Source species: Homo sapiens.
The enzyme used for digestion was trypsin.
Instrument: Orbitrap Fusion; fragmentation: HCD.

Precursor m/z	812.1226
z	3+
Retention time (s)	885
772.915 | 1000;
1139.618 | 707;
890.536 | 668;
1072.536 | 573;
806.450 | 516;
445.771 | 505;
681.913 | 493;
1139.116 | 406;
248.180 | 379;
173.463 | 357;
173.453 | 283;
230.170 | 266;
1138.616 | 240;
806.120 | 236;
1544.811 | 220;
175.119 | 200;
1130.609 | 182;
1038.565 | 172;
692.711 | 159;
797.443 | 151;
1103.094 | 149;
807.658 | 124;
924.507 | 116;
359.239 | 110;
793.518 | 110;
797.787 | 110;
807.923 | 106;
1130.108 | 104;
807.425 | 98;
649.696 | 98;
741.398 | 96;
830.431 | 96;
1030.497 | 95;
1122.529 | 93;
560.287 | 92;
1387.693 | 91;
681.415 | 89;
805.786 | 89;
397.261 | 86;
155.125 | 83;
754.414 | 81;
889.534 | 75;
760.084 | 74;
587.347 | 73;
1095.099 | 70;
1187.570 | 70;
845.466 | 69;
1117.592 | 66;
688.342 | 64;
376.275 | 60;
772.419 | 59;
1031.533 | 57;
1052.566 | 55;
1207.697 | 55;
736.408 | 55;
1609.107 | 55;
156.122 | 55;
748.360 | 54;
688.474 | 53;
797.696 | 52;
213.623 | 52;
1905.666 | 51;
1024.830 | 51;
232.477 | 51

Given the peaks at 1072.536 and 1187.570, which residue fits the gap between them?
Observed 115.034, residue mass 115.027, matched to aspartate (D).

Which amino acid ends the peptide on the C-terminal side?
The residue is arginine (R).

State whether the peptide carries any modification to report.
Yes, the following: a TMT 6/10/11-plex tag on the N-terminus, a TMT 6/10/11-plex tag on K2, deamidation on N4 and a TMT 6/10/11-plex tag on K5.

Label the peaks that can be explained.
y1 +R (175.119) | y3 +IA (359.239) | y5 +VE (587.347) | y10 (1072.536) | y11 +D (1187.570) | y12 +K(tmt) (1544.811) | y12++ (772.915) | y13++ +N(deam) (830.431) | y15++ +K(tmt)S (1052.566) | b2 +(tmt)-TK(tmt) (688.474) | b4 +SN(deam) (890.536) | b4++ (445.771) | b6++ +K(tmt)D (681.913) | b11++ (924.507) | b13++ +VE (1038.565) | b14++ +I (1095.099) | b15++ +A (1130.609) | prec-H2O+++ (806.120) | prec-NH3+++ (806.450) | intact tag (230.170)

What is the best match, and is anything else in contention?
(tmt)-TK(tmt)SN(deam)K(tmt)DGGNQEVEIAR (very strong)

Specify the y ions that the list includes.
y1, y3, y5, y10, y11, y12, y13 and y15.

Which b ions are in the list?
b2, b4, b6, b11, b13, b14 and b15.

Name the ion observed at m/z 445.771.
m/z 445.771 is assigned as b4++, that is, the first 4 residues (TKSN), charge 2+.

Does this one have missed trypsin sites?
2 missed, following K2 and K5.